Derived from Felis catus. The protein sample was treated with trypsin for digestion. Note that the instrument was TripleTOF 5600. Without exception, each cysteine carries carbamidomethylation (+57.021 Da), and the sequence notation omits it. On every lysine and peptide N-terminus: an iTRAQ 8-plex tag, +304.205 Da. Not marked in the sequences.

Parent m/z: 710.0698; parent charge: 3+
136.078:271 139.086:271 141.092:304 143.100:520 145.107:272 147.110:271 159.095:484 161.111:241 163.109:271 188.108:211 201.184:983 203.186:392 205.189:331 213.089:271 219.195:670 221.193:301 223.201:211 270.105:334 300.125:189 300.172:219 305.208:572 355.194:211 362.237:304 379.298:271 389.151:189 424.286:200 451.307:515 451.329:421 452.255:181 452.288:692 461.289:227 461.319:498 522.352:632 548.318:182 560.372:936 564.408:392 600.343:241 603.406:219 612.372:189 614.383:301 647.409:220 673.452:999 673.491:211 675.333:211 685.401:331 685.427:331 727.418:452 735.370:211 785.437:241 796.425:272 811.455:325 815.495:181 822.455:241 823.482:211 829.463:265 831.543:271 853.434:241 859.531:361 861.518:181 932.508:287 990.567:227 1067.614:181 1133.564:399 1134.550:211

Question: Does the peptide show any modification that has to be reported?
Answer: No, none.

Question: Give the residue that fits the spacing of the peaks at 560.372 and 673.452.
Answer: Measured gap 113.080 versus residue mass 113.084: a match to leucine or isoleucine (L/I).

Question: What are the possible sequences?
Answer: GVVLWMAPDGLYAK 0.99

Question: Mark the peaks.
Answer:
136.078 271 Imm-Y
139.086 271 n/a
141.092 304 n/a
143.100 520 n/a
145.107 272 n/a
147.110 271 n/a
159.095 484 n/a
161.111 241 n/a
163.109 271 n/a
188.108 211 n/a
201.184 983 n/a
203.186 392 n/a
205.189 331 n/a
213.089 271 n/a
219.195 670 n/a
221.193 301 n/a
223.201 211 n/a
270.105 334 n/a
300.125 189 n/a
300.172 219 n/a
305.208 572 n/a
355.194 211 n/a
362.237 304 b1+
379.298 271 n/a
389.151 189 n/a
424.286 200 n/a
451.307 515 n/a
451.329 421 n/a
452.255 181 n/a
452.288 692 n/a
461.289 227 n/a
461.319 498 n/a
522.352 632 y2+
548.318 182 n/a
560.372 936 b3+
564.408 392 n/a
600.343 241 n/a
603.406 219 n/a
612.372 189 n/a
614.383 301 n/a
647.409 220 n/a
673.452 999 b4+
673.491 211 n/a
675.333 211 n/a
685.401 331 n/a
685.427 331 y3+
727.418 452 n/a
735.370 211 n/a
785.437 241 n/a
796.425 272 n/a
811.455 325 n/a
815.495 181 n/a
822.455 241 n/a
823.482 211 n/a
829.463 265 n/a
831.543 271 a5+
853.434 241 n/a
859.531 361 b5+
861.518 181 n/a
932.508 287 n/a
990.567 227 b6+
1067.614 181 y7+
1133.564 399 n/a
1134.550 211 n/a

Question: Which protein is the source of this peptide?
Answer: IRF tryptophan pentad repeat domain-containing protein (IRF4, A0ABI7ZUN2), residues 314 to 327.

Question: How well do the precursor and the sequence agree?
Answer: By calculation the m/z is 710.0743, which means an error of -6.4 ppm.

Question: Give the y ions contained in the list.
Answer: y2, y3 and y7.